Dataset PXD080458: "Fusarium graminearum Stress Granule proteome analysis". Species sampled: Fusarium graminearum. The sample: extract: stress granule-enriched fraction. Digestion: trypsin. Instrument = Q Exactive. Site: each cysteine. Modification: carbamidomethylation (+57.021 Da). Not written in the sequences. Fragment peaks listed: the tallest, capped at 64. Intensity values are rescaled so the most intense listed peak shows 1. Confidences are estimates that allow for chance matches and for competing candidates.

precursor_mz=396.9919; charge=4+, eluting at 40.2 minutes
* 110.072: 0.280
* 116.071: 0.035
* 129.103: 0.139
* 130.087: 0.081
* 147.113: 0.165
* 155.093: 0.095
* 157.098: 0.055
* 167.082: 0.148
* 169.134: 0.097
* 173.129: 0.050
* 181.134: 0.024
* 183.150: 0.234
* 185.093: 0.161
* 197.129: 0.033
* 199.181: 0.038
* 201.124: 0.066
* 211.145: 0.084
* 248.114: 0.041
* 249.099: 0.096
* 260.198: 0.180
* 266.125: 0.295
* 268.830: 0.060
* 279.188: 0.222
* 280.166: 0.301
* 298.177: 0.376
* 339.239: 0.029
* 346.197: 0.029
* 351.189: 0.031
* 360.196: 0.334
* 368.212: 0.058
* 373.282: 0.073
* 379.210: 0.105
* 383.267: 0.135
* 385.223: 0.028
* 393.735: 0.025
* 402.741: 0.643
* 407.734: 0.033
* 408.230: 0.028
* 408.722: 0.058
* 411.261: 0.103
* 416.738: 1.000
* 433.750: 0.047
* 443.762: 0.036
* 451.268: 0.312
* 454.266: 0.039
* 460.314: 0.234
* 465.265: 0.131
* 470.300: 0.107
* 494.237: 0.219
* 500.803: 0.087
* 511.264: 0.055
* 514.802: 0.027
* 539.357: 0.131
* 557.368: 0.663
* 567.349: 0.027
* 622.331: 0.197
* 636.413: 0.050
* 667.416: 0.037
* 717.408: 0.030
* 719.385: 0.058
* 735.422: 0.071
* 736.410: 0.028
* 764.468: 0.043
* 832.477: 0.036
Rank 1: HQIDKPIPVPSLIK
Confidence: confident, 99%
Modified residues: none; Calculated mass: 1583.9399 Da; Error: -0.9 ppm; Cleavages seen: 12 of 13; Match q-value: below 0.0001; Source protein: End binding 1 protein (FUG_LOCUS103818, A0A1B0P444); Residues: 72-85; Protein's organism: Gibberella zeae; Precursor neutral mass: 1583.938 Da; Stretches of unproven order: H1-Q2
Explained peaks:
* 110.072: 0.280 imm H
* 116.071: 0.035 ?
* 129.103: 0.139 y1-H2O
* 130.087: 0.081 y1-NH3
* 147.113: 0.165 y1
* 155.093: 0.095 ?
* 157.098: 0.055 internal PS-CO
* 167.082: 0.148 internal PS-H2O
* 169.134: 0.097 internal PV-CO
* 173.129: 0.050 internal SL-CO
* 181.134: 0.024 ?
* 183.150: 0.234 internal PI-CO
* 185.093: 0.161 internal PS
* 197.129: 0.033 internal PV
* 199.181: 0.038 ?
* 201.124: 0.066 internal SL
* 211.145: 0.084 internal PI
* 248.114: 0.041 b2-H2O
* 249.099: 0.096 b2-NH3
* 260.198: 0.180 y2
* 266.125: 0.295 b2
* 268.830: 0.060 ?
* 279.188: 0.222 y5²⁺
* 280.166: 0.301 internal PSL-H2O
* 298.177: 0.376 internal PSL
* 339.239: 0.029 internal KPI
* 346.197: 0.029 ?
* 351.189: 0.031 b6-H2O²⁺
* 360.196: 0.334 b6²⁺
* 368.212: 0.058 ?
* 373.282: 0.073 y3
* 379.210: 0.105 b3
* 383.267: 0.135 ?
* 385.223: 0.028 ?
* 393.735: 0.025 ?
* 402.741: 0.643 ?
* 407.734: 0.033 b7-H2O²⁺
* 408.230: 0.028 ?
* 408.722: 0.058 ?
* 411.261: 0.103 internal PSLI
* 416.738: 1.000 b7²⁺
* 433.750: 0.047 ?
* 443.762: 0.036 ?
* 451.268: 0.312 ?
* 454.266: 0.039 internal IDKP
* 460.314: 0.234 y4
* 465.265: 0.131 b8²⁺
* 470.300: 0.107 ?
* 494.237: 0.219 b4
* 500.803: 0.087 ?
* 511.264: 0.055 ?
* 514.802: 0.027 b9²⁺
* 539.357: 0.131 y5-H2O
* 557.368: 0.663 y5
* 567.349: 0.027 ?
* 622.331: 0.197 b5
* 636.413: 0.050 ?
* 667.416: 0.037 ?
* 717.408: 0.030 ?
* 719.385: 0.058 b6
* 735.422: 0.071 ?
* 736.410: 0.028 ?
* 764.468: 0.043 ?
* 832.477: 0.036 b7